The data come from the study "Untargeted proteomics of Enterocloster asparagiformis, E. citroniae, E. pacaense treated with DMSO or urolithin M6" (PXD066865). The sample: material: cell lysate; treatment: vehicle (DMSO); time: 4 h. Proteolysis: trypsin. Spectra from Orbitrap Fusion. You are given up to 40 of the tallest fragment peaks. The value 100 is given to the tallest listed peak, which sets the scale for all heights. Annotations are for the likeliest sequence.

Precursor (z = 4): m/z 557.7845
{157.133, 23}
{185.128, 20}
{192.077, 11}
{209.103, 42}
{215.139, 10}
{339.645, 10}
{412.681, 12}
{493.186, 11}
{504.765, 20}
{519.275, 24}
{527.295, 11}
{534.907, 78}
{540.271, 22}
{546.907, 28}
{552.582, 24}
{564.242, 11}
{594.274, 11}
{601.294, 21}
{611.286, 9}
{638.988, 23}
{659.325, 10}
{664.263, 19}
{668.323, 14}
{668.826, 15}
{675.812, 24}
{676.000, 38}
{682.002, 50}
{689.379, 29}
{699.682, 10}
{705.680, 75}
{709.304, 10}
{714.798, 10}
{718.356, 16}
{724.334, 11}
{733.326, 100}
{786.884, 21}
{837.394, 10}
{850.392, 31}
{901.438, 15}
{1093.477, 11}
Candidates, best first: none found